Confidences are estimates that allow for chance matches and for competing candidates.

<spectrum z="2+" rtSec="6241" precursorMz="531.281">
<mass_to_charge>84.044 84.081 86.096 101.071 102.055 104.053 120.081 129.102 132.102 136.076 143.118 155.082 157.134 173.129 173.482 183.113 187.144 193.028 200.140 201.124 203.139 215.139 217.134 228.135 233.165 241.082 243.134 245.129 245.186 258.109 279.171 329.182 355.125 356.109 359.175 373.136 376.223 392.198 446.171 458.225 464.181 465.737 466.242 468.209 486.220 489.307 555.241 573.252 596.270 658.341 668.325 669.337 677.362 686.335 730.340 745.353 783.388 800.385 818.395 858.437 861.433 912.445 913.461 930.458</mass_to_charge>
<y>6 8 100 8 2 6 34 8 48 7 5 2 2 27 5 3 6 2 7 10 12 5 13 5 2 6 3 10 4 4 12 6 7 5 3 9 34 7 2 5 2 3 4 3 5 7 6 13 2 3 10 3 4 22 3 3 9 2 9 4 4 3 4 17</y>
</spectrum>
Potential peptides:
  SIQEDLPFL, 99%
Monoisotopic mass: 1060.5441 Da | Explained intensity: 73% | Backbone bonds with an ion: 7 of 8 | Observed mass: 1060.547 Da | Stretches of unproven order: S1-I2
Ions assigned: 132.102 -> y1 +L; 279.171 -> y2 +F; 376.223 -> y3 +P; 489.307 -> y4 +L; 861.433 -> y7 +QED; 201.124 -> b2 +SI; 329.182 -> b3 +Q; 458.225 -> b4 +E; 573.252 -> b5 +D; 686.335 -> b6 +L; 783.388 -> b7 +P; 930.458 -> b8 +F; 183.113 -> b2-H2O; 555.241 -> b5-H2O; 668.325 -> b6-H2O; 912.445 -> b8-H2O; 173.129 -> a2; 658.341 -> a6; 217.134 -> internal PF-CO; 245.129 -> internal PF; 258.109 -> internal QE; 355.125 -> internal QED-H2O; 373.136 -> internal QED; 486.220 -> internal IQED; 84.044 -> immonium E-H2O; 86.096 -> immonium L/I; 101.071 -> immonium Q; 102.055 -> immonium E; 120.081 -> immonium F

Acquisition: In terms of species, the sample is from Homo sapiens. Conditions of this sample: run type: fraction series; strain: SK-N-MC expressing HLA-A*02:01; material: cells; health: Ewing sarcoma; treatment: interferon gamma; dose: 100 IU/mL; time: 24 h; extract: HLA class I peptides (bb7.2 immunoprecipitation); fraction: 5. Keep in mind that nobody digested this sample with a protease before measuring it. Instrument: Orbitrap Fusion; fragmentation: HCD.